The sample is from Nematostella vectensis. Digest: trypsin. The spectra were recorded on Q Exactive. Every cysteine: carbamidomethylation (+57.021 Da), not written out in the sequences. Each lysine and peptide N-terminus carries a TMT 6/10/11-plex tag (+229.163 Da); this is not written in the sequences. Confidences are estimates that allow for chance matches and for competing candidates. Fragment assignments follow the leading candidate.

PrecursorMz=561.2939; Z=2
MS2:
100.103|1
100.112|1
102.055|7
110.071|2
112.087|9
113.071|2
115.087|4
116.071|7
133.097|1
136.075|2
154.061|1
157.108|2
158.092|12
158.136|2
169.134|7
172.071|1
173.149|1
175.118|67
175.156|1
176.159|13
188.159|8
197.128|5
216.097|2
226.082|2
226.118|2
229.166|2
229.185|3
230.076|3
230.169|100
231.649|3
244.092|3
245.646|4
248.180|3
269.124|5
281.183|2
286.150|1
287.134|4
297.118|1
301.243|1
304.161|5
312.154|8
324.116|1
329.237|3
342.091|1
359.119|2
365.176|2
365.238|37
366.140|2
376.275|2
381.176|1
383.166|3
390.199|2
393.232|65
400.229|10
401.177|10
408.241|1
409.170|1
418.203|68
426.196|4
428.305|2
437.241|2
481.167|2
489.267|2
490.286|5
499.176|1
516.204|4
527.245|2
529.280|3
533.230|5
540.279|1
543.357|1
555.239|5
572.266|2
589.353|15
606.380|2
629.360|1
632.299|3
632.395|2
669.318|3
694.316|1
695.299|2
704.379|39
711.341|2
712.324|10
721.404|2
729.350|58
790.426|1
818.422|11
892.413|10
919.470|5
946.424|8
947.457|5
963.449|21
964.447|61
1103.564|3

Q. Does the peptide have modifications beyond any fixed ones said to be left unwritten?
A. Negative.

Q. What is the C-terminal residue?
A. R = arginine.

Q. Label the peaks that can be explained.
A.
- 175.118: y1 +R
- 304.161: y2 +E
- 418.203: y3 +N
- 533.230: y4 +D
- 632.299: y5 +V
- 729.350: y6 +P
- 365.176: y6²⁺
- 393.232: b1 +Y
- 490.286: b2 +P
- 589.353: b3 +V
- 704.379: b4 +D
- 818.422: b5 +N
- 947.457: b6 +E
- 157.108: y1-H2O
- 158.092: y1-NH3
- 286.150: y2-H2O
- 287.134: y2-NH3
- 401.177: y3-NH3
- 516.204: y4-NH3
- 711.341: y6-H2O
- 712.324: y6-NH3
- 365.238: a1
- 790.426: a5
- 919.470: a6
- 169.134: int. PV-CO
- 197.128: int. PV
- 216.097: int. NE-CO
- 226.082: int. NE-H2O
- 230.076: int. DN
- 244.092: int. NE
- 312.154: int. PVD
- 359.119: int. DNE
- 426.196: int. PVDN
- 555.239: int. PVDNE
- 102.055: E immonium
- 112.087: R-NH3 immonium
- 136.075: Y immonium
- 230.169: intact tag

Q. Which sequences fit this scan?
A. YPVDNER
Conf.: confident